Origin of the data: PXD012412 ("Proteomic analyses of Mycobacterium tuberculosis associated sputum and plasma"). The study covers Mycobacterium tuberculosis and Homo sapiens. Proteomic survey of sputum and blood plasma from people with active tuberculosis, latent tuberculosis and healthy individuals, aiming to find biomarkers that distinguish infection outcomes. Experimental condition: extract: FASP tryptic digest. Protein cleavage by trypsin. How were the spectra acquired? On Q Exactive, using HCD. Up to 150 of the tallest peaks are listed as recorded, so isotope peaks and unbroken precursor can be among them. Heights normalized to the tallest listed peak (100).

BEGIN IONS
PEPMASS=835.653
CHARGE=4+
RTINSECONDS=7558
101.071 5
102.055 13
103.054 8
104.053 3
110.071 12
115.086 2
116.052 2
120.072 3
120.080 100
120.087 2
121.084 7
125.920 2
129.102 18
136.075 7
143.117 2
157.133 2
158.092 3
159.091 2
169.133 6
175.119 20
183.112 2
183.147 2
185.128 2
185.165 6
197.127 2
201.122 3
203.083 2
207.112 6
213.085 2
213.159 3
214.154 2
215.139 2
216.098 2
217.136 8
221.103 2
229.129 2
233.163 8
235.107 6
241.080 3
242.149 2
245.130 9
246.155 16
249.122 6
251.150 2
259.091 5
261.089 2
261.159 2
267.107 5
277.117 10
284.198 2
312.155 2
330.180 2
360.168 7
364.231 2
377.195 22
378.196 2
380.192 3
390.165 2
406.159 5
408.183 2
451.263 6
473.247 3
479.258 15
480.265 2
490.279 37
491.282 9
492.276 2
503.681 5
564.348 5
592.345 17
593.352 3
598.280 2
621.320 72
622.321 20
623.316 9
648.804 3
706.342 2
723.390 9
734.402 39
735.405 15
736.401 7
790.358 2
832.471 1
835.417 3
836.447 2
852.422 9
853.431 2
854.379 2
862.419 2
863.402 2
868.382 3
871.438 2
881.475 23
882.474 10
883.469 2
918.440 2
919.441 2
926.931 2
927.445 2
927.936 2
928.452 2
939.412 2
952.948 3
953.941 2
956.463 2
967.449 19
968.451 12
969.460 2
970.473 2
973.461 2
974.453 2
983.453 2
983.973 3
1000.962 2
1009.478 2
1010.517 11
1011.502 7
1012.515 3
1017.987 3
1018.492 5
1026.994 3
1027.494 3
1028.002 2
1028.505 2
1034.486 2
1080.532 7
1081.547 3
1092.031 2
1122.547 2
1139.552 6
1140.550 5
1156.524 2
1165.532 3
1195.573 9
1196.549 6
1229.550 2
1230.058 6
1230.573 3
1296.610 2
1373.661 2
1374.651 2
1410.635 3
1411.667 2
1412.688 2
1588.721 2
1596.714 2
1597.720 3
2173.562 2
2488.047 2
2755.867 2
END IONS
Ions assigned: 101.071: immonium Q, 102.055: immonium E, 104.053: immonium M, 110.071: immonium H, 120.080: immonium F, 121.084: immonium F isotope, 158.092: y1-NH3, 175.119: y1, 183.112: internal LS-H2O, 185.165: a2, 201.122: internal LS, 203.083: internal MA, 207.112: internal SF-CO, 213.159: b2, 214.154: internal QL-CO, 217.136: internal IM-CO, 229.129: y2-NH3, 233.163: internal FI-CO, 235.107: internal SF, 241.080: internal EE-H2O, 242.149: internal QL, 245.130: internal IM, 246.155: y2, 249.122: internal FE-CO, 251.150: internal HI, 259.091: internal EE, 261.089: internal ME, 261.159: internal FI, 267.107: internal EH, 277.117: internal FE, 360.168: y3-NH3, 377.195: y3, 378.196: y3 isotope, 380.192: internal IEH, 406.159: internal FEE, 451.263: a4, 473.247: y4-NH3, 479.258: b4, 480.265: b4 isotope, 490.279: y4, 491.282: y4 isotope, 564.348: a5, 592.345: b5, 593.352: b5 isotope, 598.280: b10++, 621.320: y5, 622.321: y5 isotope, 648.804: b11++, 723.390: b6, 734.402: y6, 735.405: y6 isotope, 790.358: b14-H2O++, 852.422: b7, 853.431: b7 isotope, 854.379: b15-H2O++, 863.402: b15++, 881.475: y7, 882.474: y7 isotope, 918.440: b16-H2O++, 927.445: b16++, 956.463: y16-NH3++, 967.449: b8, 968.451: b8 isotope, 969.460: b8 2nd isotope, 983.973: b17++, 1010.517: y8, 1018.492: b18-H2O++, 1080.532: b9, 1092.031: b19-H2O++, 1122.547: y9-NH3, 1139.552: y9, 1140.550: y9 isotope, 1156.524: b20-H2O++, 1165.532: b20++, 1195.573: b10, 1230.058: b21++, 1296.610: b11, 1373.661: y11, 1374.651: y23++, 1597.720: b14
Interpretation: VIEHIMEDLDTN[+0.9840]ADKQLSFEEFIMLMAR - doubtful, 35%; alternatively VIEHIMEDLDTNADKQLSFEEFIMLMAR as its M+1 isotope - doubtful, 20%; alternatively VIEHIMEDLDTNADKQ[+0.9840]LSFEEFIMLMAR - doubtful, 15%